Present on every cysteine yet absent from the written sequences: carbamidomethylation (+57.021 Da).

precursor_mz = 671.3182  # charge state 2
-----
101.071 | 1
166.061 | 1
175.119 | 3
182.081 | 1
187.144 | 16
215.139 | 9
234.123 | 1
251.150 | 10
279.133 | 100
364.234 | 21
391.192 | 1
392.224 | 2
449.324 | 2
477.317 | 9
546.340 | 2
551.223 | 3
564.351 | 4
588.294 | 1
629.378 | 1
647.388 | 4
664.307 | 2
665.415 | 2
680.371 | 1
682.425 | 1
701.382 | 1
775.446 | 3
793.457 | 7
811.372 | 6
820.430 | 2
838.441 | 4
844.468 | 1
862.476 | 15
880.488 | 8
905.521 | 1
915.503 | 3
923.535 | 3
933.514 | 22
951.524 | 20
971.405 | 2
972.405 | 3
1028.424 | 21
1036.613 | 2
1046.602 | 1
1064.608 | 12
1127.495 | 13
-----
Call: TLVGCFLCTDR
How sure: 99%
PTMs: only the fixed ones; Molecular formula: C56H92N16O18S2; Theoretical neutral mass: 1340.6217 Da; Matched intensity: 22%; Backbone bonds with an ion: 8 of 10; Neutral mass: 1340.622 Da
Peaks accounted for:
175.119 → y1
187.144 → a2
215.139 → b2
391.192 → y3
551.223 → y4
664.307 → y5
811.372 → y6
971.405 → y7
1028.424 → y8
1127.495 → y9

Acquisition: Cleavage enzyme: trypsin. Data acquired on Orbitrap Fusion Lumos.